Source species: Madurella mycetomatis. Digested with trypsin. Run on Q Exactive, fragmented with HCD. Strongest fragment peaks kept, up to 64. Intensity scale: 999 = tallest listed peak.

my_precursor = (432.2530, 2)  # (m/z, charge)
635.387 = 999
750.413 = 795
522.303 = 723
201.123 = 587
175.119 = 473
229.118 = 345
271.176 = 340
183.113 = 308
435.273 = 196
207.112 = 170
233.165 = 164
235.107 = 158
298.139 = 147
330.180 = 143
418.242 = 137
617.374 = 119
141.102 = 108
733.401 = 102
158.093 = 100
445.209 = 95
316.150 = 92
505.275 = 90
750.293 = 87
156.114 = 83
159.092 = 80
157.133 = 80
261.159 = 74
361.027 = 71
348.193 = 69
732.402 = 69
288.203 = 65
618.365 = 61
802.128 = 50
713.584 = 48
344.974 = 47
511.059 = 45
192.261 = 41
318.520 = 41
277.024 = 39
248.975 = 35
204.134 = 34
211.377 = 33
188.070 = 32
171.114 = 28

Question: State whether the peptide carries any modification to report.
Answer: No, there is none to report.

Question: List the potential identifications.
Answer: LDLSFIR
Certainty: confident, 99%

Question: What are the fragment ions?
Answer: 158.093 -> y1-NH3, 175.119 -> y1, 201.123 -> a2, 207.112 -> SF-CO internal, 229.118 -> b2, 233.165 -> FI-CO internal, 235.107 -> SF internal, 261.159 -> FI internal, 271.176 -> y2-NH3, 288.203 -> y2, 298.139 -> DLS-H2O internal, 316.150 -> DLS internal, 330.180 -> LSF-H2O internal, 348.193 -> LSF internal, 418.242 -> y3-NH3, 435.273 -> y3, 505.275 -> y4-NH3, 522.303 -> y4, 617.374 -> y5-H2O, 618.365 -> y5-NH3, 635.387 -> y5, 732.402 -> y6-H2O, 750.413 -> y6

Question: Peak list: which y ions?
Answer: y1, y2, y3, y4, y5 and y6.

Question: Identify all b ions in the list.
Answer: b2.

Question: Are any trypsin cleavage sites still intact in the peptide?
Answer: Count: 0.

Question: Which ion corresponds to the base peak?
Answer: The peak at m/z 635.387 is assigned to y5, which represents the last 5 residues (LSFIR), charge 1+.